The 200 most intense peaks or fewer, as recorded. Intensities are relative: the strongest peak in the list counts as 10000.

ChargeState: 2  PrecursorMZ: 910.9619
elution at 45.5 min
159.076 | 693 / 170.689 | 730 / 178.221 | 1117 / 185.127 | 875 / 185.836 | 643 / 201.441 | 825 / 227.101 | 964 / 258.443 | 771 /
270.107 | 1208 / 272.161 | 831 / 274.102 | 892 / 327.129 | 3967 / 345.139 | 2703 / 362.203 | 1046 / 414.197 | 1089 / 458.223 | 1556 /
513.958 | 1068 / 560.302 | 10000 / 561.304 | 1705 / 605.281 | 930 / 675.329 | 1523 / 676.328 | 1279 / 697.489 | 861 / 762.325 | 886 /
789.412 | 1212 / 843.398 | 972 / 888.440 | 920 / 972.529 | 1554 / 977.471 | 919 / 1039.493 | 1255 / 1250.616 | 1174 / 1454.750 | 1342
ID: DATGIIDYLAIDPTQSK
Match probability: 0.90
Theoretical neutral mass: 1819.9204 Da; Precursor mass error: -6.1 ppm; Intensity explained: 66%; Cleavages seen: 7 of 16; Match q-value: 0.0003; Source protein: beta-galactosidase (Fjoh_2038, A5FIA3); Species: Flavobacterium johnsoniae; Order not shown by the fragments: D1-G4, D7-Y8, L9-I11, P13-T14, Q15-K17
Ion assignments:
* 560.302 = y5
* 327.129 = b4-H2O
* 345.139 = b4
* 561.304 = y5 13C
* 458.223 = b5
* 972.529 = y9
* 675.329 = y6
* 676.328 = y6 13C
* 270.107 = b3-H2O
* 1250.616 = y11
* 414.197 = int PTQS
* 362.203 = y3
* 185.127 = int LA
* 272.161 = int TGI
* 159.076 = a2

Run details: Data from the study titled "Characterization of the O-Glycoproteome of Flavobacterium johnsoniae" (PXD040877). Sample organism: Flavobacterium johnsoniae UW101. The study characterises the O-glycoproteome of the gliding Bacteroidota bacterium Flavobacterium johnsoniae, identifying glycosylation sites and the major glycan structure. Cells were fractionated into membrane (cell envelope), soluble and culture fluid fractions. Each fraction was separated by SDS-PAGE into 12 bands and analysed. Recorded for this sample: strain: UW101; material: soluble fraction; extract: SDS-PAGE gel bands, trypsin digest. Enzyme used for proteolysis: trypsin. Measured on Orbitrap Fusion Lumos.